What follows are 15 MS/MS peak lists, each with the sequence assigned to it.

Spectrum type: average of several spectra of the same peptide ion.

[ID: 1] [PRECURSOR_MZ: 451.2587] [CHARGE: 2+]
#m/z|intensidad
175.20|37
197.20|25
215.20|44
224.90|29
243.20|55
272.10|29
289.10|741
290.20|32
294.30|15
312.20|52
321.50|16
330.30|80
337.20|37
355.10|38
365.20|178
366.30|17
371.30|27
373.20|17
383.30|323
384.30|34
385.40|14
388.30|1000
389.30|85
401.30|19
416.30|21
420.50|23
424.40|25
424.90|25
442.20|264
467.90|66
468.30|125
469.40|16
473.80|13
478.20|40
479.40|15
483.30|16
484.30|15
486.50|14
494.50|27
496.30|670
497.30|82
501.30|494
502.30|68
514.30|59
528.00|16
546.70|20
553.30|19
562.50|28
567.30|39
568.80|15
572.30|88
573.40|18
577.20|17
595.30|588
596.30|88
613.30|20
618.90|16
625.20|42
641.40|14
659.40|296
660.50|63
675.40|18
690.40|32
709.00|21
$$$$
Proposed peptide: ELSALVNR (confidence 0.99)
Fragment annotation: y1 = 175.20, y2 = 289.10, y3 = 388.30, y4 = 501.30, y5 = 572.30, y6 = 659.40, b2 = 243.20, b5 = 514.30, y2-NH3 = 272.10, y3-NH3 = 371.30, b3-H2O = 312.20, b4-H2O = 383.30, b5-H2O = 496.30, b6-H2O = 595.30, a2 = 215.20, prec-H2O^2+ = 442.20, b4-H2O isotope = 384.30, y3 isotope = 389.30, b5-H2O isotope = 497.30, y4 isotope = 502.30, y5 isotope = 573.40, b6-H2O isotope = 596.30, y6 isotope = 660.50

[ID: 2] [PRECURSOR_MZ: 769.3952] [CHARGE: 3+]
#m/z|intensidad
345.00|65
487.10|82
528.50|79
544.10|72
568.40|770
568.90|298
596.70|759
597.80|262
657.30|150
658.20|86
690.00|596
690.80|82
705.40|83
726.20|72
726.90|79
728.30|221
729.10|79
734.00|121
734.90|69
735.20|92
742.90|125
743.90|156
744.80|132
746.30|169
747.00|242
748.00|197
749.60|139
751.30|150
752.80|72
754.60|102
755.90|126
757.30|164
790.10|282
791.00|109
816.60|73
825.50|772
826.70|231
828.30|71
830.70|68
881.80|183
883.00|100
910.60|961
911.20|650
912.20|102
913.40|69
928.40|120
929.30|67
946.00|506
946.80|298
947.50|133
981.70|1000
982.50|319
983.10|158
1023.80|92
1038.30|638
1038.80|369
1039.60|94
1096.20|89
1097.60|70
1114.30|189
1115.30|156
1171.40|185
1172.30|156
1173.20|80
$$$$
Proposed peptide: AC(+57.02)IAAGIASLWGPAHGGANEAALK (confidence 0.99)
Fragment annotation: y11 = 1038.30, y12^2+ = 568.40, y13^2+ = 596.70, y14^2+ = 690.00, y15^2+ = 746.30, y16^2+ = 790.10, y17^2+ = 825.50, y18^2+ = 881.80, y19^2+ = 910.60, y20^2+ = 946.00, y21^2+ = 981.70, b3 = 345.00, b5 = 487.10, b6 = 544.10, b7 = 657.30, b8 = 728.30, b10 = 928.40, b11 = 1114.30, b12 = 1171.40, b22^2+ = 1023.80, b7 isotope = 658.20, b10 isotope = 929.30, b11 isotope = 1115.30, b12 isotope = 1172.30

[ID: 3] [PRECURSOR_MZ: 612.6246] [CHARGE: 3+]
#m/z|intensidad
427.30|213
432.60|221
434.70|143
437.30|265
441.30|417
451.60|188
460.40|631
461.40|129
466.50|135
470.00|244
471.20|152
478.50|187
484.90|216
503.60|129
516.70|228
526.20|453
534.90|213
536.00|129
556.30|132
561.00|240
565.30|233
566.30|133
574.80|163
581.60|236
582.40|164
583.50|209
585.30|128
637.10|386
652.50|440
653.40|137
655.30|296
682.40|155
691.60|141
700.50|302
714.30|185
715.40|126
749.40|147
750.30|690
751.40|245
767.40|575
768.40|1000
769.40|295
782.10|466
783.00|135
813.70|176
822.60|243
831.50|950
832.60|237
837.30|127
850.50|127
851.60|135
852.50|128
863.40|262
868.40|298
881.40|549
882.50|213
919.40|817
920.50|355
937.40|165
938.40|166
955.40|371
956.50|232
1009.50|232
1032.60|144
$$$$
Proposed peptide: EHC(+57.02)EVILSTDSQYVR (confidence 0.99)
Fragment annotation: y3 = 437.30, y4 = 565.30, y5 = 652.50, y6 = 767.40, y7 = 868.40, y7^2+ = 434.70, y8 = 955.40, y8^2+ = 478.50, y9^2+ = 534.90, b4 = 556.30, b5 = 655.30, b6 = 768.40, b7 = 881.40, b7^2+ = 441.30, b8^2+ = 484.90, b12^2+ = 700.50, b13^2+ = 782.10, b14^2+ = 831.50, y6-H2O = 749.40, b7-H2O = 863.40, y5 isotope = 653.40, b6 isotope = 769.40, b7 isotope = 882.50, y8 isotope = 956.50

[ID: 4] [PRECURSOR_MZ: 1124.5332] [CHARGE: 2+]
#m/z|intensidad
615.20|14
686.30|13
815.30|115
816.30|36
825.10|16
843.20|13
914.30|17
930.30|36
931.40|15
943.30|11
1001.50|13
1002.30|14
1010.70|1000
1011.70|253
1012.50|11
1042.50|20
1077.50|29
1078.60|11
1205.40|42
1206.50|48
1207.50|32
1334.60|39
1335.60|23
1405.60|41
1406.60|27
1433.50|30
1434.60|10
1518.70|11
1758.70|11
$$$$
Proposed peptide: EVPPC(+57.02)FIAGAEFDPLLDDSR (confidence 0.90)
Fragment annotation: y7 = 815.30, y8 = 930.30, y9 = 1077.50, y10 = 1206.50, y12 = 1334.60, y18^2+ = 1010.70, b10 = 1042.50, b13 = 1433.50, y7 isotope = 816.30, y8 isotope = 931.40, y9 isotope = 1078.60, y10 isotope = 1207.50, y12 isotope = 1335.60, b13 isotope = 1434.60

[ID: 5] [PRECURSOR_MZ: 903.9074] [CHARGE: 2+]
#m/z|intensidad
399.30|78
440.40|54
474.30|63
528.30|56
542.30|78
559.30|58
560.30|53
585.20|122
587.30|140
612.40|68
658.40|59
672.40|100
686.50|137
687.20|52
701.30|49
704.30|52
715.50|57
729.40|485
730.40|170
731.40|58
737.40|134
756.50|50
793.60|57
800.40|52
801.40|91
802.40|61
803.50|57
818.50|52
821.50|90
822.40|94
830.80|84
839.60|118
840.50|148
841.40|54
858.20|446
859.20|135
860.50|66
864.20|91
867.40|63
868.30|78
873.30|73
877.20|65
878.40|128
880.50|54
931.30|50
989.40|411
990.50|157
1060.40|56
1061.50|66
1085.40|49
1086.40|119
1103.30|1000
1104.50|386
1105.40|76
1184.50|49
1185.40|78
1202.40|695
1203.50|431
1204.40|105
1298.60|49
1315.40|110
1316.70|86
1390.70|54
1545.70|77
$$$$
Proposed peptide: FGEGTIVNMEGSGEHSR (confidence 0.99)
Fragment annotation: y3 = 399.30, y4 = 528.30, y5 = 585.20, y6 = 672.40, y7 = 729.40, y8 = 858.20, y9 = 989.40, y10 = 1103.30, y11 = 1202.40, y12 = 1315.40, y12^2+ = 658.40, y14^2+ = 737.40, y16^2+ = 830.80, b7 = 704.30, b8 = 818.50, b15 = 1545.70, y10-H2O = 1085.40, y10-NH3 = 1086.40, y11-H2O = 1184.50, y11-NH3 = 1185.40, y12-NH3 = 1298.60, y16-H2O^2+ = 821.50, b5-H2O = 474.30, b6-H2O = 587.30, b7-H2O = 686.50, b8-H2O = 800.40, b8-NH3 = 801.40, b9-H2O = 931.30, b10-H2O = 1060.40, b10-NH3 = 1061.50, b14-H2O = 1390.70, y7 isotope = 730.40, b8-NH3 isotope = 802.40, y8 isotope = 859.20, y9 isotope = 990.50, y10 isotope = 1104.50, y11 isotope = 1203.50

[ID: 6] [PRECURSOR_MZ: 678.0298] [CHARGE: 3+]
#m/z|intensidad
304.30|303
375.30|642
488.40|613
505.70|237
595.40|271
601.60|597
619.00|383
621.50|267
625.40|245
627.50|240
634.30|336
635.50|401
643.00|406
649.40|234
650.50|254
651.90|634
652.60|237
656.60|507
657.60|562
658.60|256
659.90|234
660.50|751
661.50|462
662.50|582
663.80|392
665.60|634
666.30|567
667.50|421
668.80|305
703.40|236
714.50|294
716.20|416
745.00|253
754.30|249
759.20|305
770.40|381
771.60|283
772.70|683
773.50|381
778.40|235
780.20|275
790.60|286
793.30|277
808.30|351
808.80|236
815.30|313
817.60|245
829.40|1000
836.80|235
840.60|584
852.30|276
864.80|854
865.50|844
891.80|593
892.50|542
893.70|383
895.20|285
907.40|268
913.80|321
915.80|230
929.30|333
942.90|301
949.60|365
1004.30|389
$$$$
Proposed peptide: FSEWVELLLDQALLAER (confidence 0.90)
Fragment annotation: y2 = 304.30, y3 = 375.30, y4 = 488.40, y5 = 601.60, b5 = 649.40, b6 = 778.40, b14^2+ = 829.40, a5 = 621.50

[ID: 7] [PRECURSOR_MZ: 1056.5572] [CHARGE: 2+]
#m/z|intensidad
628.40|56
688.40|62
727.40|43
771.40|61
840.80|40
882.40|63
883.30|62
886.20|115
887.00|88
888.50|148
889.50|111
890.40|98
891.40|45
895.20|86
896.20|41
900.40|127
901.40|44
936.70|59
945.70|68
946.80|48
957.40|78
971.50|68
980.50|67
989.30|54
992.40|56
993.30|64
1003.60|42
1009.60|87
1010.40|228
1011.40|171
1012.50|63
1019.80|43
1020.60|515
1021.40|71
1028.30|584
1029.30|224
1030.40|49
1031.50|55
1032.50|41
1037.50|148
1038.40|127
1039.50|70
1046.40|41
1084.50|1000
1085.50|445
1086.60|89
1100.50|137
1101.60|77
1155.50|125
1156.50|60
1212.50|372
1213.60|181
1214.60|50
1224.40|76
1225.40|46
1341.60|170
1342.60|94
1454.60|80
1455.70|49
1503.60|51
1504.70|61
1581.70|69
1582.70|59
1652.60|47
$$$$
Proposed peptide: DSVNELLEGAPVSLDIAELK (confidence 0.90)
Fragment annotation: y6 = 688.40, y8 = 888.50, y10 = 1084.50, y11 = 1155.50, y12 = 1212.50, y13 = 1341.60, y14 = 1454.60, b7 = 771.40, b8 = 900.40, b9 = 957.40, b10 = 1028.30, b12 = 1224.40, b16 = 1652.60, b8-H2O = 882.40, b10-H2O = 1010.40, b8 isotope = 901.40, b10 isotope = 1029.30, y10 isotope = 1085.50, y11 isotope = 1156.50, y12 isotope = 1213.60, b12 isotope = 1225.40, y13 isotope = 1342.60, y14 isotope = 1455.70

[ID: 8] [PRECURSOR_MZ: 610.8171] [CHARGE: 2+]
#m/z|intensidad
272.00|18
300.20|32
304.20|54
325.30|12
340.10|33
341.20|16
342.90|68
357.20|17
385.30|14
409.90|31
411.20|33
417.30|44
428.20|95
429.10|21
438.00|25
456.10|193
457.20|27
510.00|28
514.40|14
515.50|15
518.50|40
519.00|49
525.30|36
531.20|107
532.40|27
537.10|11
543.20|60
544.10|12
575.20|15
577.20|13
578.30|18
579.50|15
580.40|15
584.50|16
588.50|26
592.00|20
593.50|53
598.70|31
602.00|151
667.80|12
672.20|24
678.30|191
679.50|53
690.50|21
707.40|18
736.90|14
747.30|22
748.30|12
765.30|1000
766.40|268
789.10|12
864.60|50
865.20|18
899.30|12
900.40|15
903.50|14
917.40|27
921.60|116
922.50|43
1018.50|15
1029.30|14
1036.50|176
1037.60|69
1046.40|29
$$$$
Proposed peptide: ALDGVSFNLER (confidence 0.99)
Fragment annotation: y2 = 304.20, y3 = 417.30, y4 = 531.20, y5 = 678.30, y6 = 765.30, y7 = 864.60, y8 = 921.60, y9 = 1036.50, y9^2+ = 519.00, b3 = 300.20, b5 = 456.10, b6 = 543.20, b7 = 690.50, b9 = 917.40, b10 = 1046.40, y6-H2O = 747.30, b6-H2O = 525.30, b7-H2O = 672.20, a5 = 428.20, prec-H2O^2+ = 602.00, b5 isotope = 457.20, b6 isotope = 544.10, y6-H2O isotope = 748.30, y6 isotope = 766.40, y8 isotope = 922.50, y9 isotope = 1037.60

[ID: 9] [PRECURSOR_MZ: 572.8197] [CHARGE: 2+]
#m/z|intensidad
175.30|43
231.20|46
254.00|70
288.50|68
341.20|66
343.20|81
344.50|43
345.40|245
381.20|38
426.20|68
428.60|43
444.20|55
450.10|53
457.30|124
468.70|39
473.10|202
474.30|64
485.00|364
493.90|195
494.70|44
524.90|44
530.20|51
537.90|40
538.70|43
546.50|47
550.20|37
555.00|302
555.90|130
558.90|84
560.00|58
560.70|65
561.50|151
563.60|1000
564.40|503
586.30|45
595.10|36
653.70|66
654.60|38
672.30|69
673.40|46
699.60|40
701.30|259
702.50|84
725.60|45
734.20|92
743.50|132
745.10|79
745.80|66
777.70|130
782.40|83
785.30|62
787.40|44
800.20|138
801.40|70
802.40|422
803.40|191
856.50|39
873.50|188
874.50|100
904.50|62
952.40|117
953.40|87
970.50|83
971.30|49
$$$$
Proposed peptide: ASLATDIQGLR (confidence 0.99)
Fragment annotation: y3 = 345.40, y4 = 473.10, y5 = 586.30, y6 = 701.30, y7 = 802.40, y8 = 873.50, y9^2+ = 493.90, b4 = 343.20, b5 = 444.20, b7 = 672.30, b8 = 800.20, b10 = 970.50, y7-NH3 = 785.30, y9-H2O^2+ = 485.00, b3-H2O = 254.00, b5-H2O = 426.20, b8-H2O = 782.40, b10-H2O = 952.40, prec-H2O^2+ = 563.60, y4 isotope = 474.30, y7 isotope = 803.40, y8 isotope = 874.50

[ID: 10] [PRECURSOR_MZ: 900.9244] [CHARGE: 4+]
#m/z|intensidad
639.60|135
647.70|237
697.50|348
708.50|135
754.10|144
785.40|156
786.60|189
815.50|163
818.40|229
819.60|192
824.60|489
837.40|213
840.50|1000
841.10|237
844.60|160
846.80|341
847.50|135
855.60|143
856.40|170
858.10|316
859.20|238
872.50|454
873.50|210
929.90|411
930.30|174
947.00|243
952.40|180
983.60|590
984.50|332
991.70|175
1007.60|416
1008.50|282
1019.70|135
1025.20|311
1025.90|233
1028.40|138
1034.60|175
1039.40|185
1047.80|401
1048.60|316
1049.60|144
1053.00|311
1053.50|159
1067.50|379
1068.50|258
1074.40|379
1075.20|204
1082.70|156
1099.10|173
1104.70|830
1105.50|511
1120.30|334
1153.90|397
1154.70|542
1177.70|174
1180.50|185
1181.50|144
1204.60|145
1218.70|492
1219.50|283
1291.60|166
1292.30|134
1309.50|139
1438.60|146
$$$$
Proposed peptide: DKHM(+15.99)TADAAAHEVIEGQASALEELDDEYLKER (confidence 0.99)
Fragment annotation: y5 = 708.50, y6 = 837.40, y7 = 952.40, y8 = 1067.50, y9 = 1180.50, y10 = 1309.50, y11 = 1438.60, y14^2+ = 855.60, y17^2+ = 983.60, y18^2+ = 1047.80, y19^2+ = 1104.70, y20^2+ = 1153.90, y21^2+ = 1218.70, y27^3+ = 991.70, y29^3+ = 1074.40, b7 = 815.50, b10 = 1028.40, b12^2+ = 647.70, b13^2+ = 697.50, b14^2+ = 754.10, b15^2+ = 818.40, b16^2+ = 846.80, y10-H2O = 1291.60, y28^3+ or b20^2+ = 1025.20, y8 isotope = 1068.50, y9 isotope = 1181.50

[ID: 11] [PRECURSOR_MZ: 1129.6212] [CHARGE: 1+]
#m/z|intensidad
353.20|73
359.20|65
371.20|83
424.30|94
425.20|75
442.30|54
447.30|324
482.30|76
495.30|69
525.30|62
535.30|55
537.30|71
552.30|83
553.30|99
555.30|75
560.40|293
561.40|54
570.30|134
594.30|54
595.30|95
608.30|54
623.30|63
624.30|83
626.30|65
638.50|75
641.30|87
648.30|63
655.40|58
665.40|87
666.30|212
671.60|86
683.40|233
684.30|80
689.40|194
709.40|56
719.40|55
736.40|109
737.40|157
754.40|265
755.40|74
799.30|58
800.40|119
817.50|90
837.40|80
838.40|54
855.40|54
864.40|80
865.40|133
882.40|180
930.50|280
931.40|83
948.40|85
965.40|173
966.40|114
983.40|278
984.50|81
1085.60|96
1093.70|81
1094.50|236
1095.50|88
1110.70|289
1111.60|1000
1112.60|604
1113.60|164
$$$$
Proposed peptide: AQLQEIAQTK (confidence 0.99)
Fragment annotation: y4 = 447.30, y5 = 560.40, y6 = 689.40, y7 = 817.50, y8 = 930.50, b5 = 570.30, b6 = 683.40, b7 = 754.40, b8 = 882.40, y7-NH3 = 800.40, b5-H2O = 552.30, b6-H2O = 665.40, b7-H2O = 736.40, b8-H2O = 864.40, prec-H2O = 1111.60, y5 isotope = 561.40, b6 isotope = 684.30, b7 isotope = 755.40, y8 isotope = 931.40

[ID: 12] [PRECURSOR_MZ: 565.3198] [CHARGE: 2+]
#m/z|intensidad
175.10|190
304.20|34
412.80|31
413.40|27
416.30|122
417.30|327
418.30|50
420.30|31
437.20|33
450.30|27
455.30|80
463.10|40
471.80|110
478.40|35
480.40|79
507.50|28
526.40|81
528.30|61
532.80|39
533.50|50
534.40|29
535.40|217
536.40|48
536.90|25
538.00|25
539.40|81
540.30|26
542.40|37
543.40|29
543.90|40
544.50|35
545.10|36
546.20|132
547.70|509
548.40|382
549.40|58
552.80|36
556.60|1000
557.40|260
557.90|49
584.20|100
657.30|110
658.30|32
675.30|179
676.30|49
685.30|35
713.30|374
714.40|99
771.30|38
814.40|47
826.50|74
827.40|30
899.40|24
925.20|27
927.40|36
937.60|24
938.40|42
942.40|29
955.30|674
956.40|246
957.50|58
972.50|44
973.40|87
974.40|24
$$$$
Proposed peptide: GIKREEIER (confidence 0.99)
Fragment annotation: y1 = 175.10, y2 = 304.20, y3 = 417.30, y4 = 546.20, y5 = 675.30, y6^2+ = 416.30, b4 = 455.30, b5 = 584.20, b6 = 713.30, b7 = 826.50, b8 = 955.30, y5-H2O = 657.30, y6-NH3 = 814.40, y7-NH3 = 942.40, b4-H2O = 437.20, b8-H2O = 937.60, b8-NH3 = 938.40, prec-H2O^2+ = 556.60, y3 isotope = 418.30, y5 isotope = 676.30, b6 isotope = 714.40, b7 isotope = 827.40, b8 isotope = 956.40

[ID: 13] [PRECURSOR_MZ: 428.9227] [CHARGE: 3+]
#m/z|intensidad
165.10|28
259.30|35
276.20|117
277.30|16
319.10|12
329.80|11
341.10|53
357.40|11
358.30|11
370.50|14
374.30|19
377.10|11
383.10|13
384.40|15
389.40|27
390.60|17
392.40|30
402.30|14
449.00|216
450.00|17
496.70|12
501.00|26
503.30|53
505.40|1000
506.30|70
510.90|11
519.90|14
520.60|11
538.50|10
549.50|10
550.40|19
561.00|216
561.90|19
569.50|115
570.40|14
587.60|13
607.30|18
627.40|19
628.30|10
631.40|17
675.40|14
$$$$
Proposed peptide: FQLLRPQINR (confidence 0.99)
Fragment annotation: y6^2+ = 392.40, y7^2+ = 449.00, y8^2+ = 505.40, y9^2+ = 569.50, b2 = 276.20, b3 = 389.40, y9-NH3^2+ = 561.00, b2-NH3 = 259.30

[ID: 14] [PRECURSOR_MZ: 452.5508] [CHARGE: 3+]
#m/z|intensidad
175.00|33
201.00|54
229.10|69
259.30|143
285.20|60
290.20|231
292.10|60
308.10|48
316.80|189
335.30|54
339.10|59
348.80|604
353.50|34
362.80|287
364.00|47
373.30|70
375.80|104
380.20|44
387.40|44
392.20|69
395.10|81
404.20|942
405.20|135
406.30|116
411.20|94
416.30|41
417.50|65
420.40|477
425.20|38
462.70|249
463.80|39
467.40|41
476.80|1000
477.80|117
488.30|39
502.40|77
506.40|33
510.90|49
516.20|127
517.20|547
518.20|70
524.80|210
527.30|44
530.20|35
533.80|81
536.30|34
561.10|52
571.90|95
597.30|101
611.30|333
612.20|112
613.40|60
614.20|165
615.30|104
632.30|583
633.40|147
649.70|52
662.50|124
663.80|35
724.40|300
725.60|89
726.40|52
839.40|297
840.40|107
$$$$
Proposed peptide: FHYYLDLNDR (confidence 0.99)
Fragment annotation: y2 = 290.20, y3 = 404.20, y4 = 517.20, y4^2+ = 259.30, y5 = 632.30, y5^2+ = 316.80, y6^2+ = 373.30, y8^2+ = 536.30, b2 = 285.20, b4 = 611.30, b5 = 724.40, b5^2+ = 362.80, b6 = 839.40, b6^2+ = 420.40, b7^2+ = 476.80, b8^2+ = 533.80, b6-H2O^2+ = 411.20, b8-H2O^2+ = 524.80, y3 isotope = 405.20, y4 isotope = 518.20, b4 isotope = 612.20, y5 isotope = 633.40, b5 isotope = 725.60, b6 isotope = 840.40

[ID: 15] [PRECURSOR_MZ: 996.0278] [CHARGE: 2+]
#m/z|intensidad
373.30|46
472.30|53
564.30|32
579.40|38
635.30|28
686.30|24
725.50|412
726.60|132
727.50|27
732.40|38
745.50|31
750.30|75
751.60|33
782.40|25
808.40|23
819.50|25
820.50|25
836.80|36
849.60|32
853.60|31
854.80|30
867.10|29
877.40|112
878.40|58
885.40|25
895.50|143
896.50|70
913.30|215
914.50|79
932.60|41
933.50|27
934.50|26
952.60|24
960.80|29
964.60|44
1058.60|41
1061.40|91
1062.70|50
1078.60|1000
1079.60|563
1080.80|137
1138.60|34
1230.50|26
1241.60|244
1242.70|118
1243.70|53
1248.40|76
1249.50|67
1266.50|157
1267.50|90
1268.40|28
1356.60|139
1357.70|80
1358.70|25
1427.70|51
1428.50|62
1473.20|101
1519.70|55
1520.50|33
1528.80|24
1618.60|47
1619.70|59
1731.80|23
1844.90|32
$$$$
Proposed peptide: FLDSTADYPQQPGVVLIK (confidence 0.99)
Fragment annotation: y3 = 373.30, y4 = 472.30, y7 = 725.50, y8 = 853.60, y10 = 1078.60, y11 = 1241.60, y12 = 1356.60, y13 = 1427.70, y14 = 1528.80, y15^2+ = 808.40, b5 = 564.30, b6 = 635.30, b7 = 750.30, b8 = 913.30, b11 = 1266.50, b14 = 1519.70, b15 = 1618.60, b16 = 1731.80, b17 = 1844.90, y9-NH3 = 964.60, b7-H2O = 732.40, b8-H2O = 895.50, b11-H2O = 1248.40, a8 = 885.40, y7 isotope = 726.60, b8-H2O isotope = 896.50, y10 isotope = 1079.60, y11 isotope = 1242.70, b11 isotope = 1267.50, y12 isotope = 1357.70, b14 isotope = 1520.50, b15 isotope = 1619.70

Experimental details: Sample origin: Escherichia coli. The method of fragmentation was CID. Fragments were measured at unit resolution, so match them within 0.5 m/z.